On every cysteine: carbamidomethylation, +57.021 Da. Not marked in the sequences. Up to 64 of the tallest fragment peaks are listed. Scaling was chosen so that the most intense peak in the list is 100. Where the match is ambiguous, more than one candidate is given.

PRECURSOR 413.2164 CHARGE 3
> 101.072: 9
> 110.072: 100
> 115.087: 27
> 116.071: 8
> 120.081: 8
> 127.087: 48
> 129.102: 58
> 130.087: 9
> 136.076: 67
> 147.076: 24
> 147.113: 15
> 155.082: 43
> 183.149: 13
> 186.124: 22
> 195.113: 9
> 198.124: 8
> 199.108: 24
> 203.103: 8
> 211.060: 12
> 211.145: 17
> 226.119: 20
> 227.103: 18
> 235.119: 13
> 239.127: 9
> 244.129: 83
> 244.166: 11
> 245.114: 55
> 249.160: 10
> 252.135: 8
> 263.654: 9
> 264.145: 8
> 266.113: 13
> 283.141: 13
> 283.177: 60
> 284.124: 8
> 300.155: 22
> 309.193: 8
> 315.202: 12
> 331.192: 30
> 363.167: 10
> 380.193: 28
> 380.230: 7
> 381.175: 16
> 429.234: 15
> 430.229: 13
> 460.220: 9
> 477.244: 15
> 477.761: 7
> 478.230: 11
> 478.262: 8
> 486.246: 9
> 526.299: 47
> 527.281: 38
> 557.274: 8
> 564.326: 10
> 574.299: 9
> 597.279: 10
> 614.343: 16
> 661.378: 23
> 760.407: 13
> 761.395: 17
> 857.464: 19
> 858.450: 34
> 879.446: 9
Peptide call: PQ[Deamidated]GPPPHPGKPQ
ID confidence: 0.85
Alternative assignments: PQGPPPHPGKPQ[Deamidated] (0.10)
The fragments leave the site open.
Protein match: Basic salivary proline-rich protein 3 (PRB3, Q04118); Protein positions: 278-289; Order taken from the database: P1-Q2, P6-H7, P8-K10
Peak labels under the best match: imm H 110.072, y2+ 244.129, internal PGK 283.177, y5+ 526.299, a2+ 199.108, y1+ 147.076, y2-H2O+ 226.119, y8+ 857.464, b2+ 227.103, b4+ 381.175, internal PPHPGK 614.343, y8++ 429.234, b3-H2O+ 266.113, y7+ 760.407, b5+ 478.230, b4-H2O+ 363.167, imm Q 101.072, y5++ 263.654, b5-H2O+ 460.220, internal PPHPG 486.246, b6-H2O+ 557.274, internal GPP 252.135, b3+ 284.124, y9++ M+1 478.262, y9++ 477.761, internal PGKP 380.230

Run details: The sample derives from Homo sapiens. Precursors were fragmented using HCD.